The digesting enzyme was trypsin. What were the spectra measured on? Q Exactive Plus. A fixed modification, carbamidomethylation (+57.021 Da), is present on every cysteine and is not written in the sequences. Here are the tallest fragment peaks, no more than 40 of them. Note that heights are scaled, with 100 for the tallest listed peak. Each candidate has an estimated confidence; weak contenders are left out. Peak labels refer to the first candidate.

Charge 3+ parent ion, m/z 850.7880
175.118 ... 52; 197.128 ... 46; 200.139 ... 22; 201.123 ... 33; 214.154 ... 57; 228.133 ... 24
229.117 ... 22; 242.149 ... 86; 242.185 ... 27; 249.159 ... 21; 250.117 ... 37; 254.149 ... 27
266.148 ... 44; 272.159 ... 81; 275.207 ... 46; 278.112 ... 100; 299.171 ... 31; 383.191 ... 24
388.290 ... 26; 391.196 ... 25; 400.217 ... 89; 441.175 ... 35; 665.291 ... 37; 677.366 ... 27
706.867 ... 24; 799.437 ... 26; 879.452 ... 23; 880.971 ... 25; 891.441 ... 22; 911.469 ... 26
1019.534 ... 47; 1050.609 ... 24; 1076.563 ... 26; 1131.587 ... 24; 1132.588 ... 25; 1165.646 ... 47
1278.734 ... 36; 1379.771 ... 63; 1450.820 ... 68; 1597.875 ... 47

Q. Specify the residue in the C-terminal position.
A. Lysine, K.

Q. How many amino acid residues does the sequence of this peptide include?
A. Its length is 21 residues.

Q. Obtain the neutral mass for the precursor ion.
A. A neutral mass of 2549.342 Da follows from (m/z − 1.00728) × 3.

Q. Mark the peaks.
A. 201.12 -> internal LD-CO, 214.15 -> internal IQ-CO, 229.12 -> internal LD, 242.15 -> internal IQ, 242.19 -> internal LK, 250.12 -> internal YN-CO, 254.15 -> b(3)-H2O, 272.16 -> b(3), 275.21 -> y(2), 278.11 -> internal YN, 299.17 -> internal GIQ, 383.19 -> b(4)-NH3, 388.29 -> y(3), 391.20 -> internal IYN, 400.22 -> b(4), 441.18 -> internal YNY, 799.44 -> y(13)^2, 879.45 -> b(15)^2, 880.97 -> y(14)^2, 1019.53 -> y(16)^2, 1050.61 -> y(8), 1131.59 -> y(18)-NH3^2, 1165.65 -> y(9), 1278.73 -> y(10), 1379.77 -> y(11), 1450.82 -> y(12), 1597.88 -> y(13)

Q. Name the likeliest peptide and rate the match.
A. TGIQIYNYFATLDEKYEILKK - very high

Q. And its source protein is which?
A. Uncharacterized protein (PTTT1_LOCUS1265, A0A8J9X013), residues 122 to 142.

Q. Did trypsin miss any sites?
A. Missed sites: 2, after K15 and K20.

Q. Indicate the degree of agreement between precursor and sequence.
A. Error +0.2 ppm vs. calculated m/z 850.7879.

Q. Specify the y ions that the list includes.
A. y2, y3, y8, y9, y10, y11, y12, y13, y14 and y16.